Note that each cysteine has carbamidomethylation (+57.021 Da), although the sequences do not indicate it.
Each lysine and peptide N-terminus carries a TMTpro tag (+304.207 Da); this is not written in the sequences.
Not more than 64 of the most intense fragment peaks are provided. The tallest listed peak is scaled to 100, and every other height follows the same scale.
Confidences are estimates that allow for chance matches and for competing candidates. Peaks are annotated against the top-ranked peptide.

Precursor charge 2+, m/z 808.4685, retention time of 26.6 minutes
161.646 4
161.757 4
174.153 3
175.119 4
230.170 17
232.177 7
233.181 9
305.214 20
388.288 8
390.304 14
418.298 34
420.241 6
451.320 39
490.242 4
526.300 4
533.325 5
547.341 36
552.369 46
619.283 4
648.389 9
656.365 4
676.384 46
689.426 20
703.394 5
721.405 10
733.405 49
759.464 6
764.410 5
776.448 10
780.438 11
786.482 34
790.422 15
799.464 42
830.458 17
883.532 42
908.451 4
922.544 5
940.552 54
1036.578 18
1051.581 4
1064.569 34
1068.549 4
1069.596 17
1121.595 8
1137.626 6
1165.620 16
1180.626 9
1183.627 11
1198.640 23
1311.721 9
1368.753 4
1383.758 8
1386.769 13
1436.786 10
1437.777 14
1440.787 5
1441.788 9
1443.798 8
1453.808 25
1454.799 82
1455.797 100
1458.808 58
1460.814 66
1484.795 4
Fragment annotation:
451.320,y1
552.369,y2
689.426,y3
786.482,y4
883.532,y5
940.552,y6
1069.596,y7
1198.640,y8
418.298,b1
547.341,b2
676.384,b3
733.405,b4
830.458,b5
1064.569,b7
1165.620,b8
922.544,y6-H2O
1051.581,y7-H2O
526.300,y7-H2O²⁺
1180.626,y8-H2O
390.304,a1
648.389,a3
1036.578,a7
1137.626,a8
799.464,prec-H2O²⁺
305.214,whole tag
Top candidate: LEEGPPHTK, very high, 99%
Modified residues: only the fixed ones; Monoisotopic mass: 1614.9227 Da; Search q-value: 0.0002; Measured neutral mass: 1614.922 Da; Stretches of unproven order: none

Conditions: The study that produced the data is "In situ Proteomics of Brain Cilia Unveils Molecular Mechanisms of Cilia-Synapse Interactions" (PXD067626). The sample was prepared from Mus musculus. Experimental condition: extract: streptavidin-enriched biotinylated proteins; fraction: fraction 5. Digest: trypsin. Fragmentation = HCD.